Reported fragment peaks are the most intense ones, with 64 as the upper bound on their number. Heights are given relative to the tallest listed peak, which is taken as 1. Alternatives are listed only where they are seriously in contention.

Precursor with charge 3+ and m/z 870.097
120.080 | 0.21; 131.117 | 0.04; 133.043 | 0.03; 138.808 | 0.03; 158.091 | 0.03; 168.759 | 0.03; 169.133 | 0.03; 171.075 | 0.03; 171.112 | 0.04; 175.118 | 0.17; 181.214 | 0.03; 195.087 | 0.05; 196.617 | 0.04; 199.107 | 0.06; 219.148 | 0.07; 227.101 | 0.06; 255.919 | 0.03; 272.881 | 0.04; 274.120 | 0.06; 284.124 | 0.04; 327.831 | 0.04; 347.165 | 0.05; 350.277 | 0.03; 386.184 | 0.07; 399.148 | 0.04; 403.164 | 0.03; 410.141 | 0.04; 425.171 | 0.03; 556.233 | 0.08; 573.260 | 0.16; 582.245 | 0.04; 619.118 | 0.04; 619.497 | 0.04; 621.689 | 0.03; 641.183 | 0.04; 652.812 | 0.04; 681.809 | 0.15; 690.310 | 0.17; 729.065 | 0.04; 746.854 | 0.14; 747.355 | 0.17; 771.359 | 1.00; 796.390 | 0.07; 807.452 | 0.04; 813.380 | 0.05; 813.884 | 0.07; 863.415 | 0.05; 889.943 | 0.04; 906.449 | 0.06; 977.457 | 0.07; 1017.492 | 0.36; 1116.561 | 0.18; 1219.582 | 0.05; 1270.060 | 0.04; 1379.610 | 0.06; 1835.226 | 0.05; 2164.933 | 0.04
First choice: IC[Carbamidomethyl]EPIGHVEETNIVFVPTPEGDR
Probability: 90%
Lower-ranked matches: none
Mods: carbamidomethylation on C2 | Molecular formula: C114H178N30O38S | Theoretical neutral mass: 2607.2639 Da | Share of listed intensity explained: 70% | Cleavages seen: 10 of 22 | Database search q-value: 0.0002 | Protein: Bm7347, isoform d (Bm7347, A0A1I9G8I0) | Location: 283-305 | Observed mass: 2607.269 Da | Order not shown by the fragments: I1-C2, P4-V8, E9-N12, F15-V16, P17-T18, P19-E20, G21-D22
Annotation: y1 = 175.118 | y3 = 347.165 | y5 = 573.260 | y7 = 771.359 | y7++ = 386.184 | y9 = 1017.492 | y10 = 1116.561 | b2 = 274.120 | b3 = 403.164 | b8 = 906.449 | b12 = 1379.610 | b12++ = 690.310 | b13++ = 746.854 | b14++ = 796.390 | y1-NH3 = 158.091 | y5-NH3 = 556.233 | internal-IG = 171.112 | internal-GH = 195.087 | internal-PT = 199.107 | internal-EP = 227.101 | internal-PEG = 284.124 | internal-PEGD = 399.148 | imm. F = 120.080 | imm. C(cam) = 133.043 | b13++ isotope = 747.355

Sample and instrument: Taxon: Brugia malayi. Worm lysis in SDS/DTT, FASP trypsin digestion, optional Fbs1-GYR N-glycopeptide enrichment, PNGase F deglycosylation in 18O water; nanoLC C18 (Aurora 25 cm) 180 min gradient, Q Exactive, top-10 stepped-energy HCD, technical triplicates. Conditions of this sample: material: whole worms; time: adult female; treatment: PNGase F deglycosylation in 18O water; extract: total tryptic peptides (no enrichment). Digestion was done with trypsin. Setup: Q Exactive, HCD.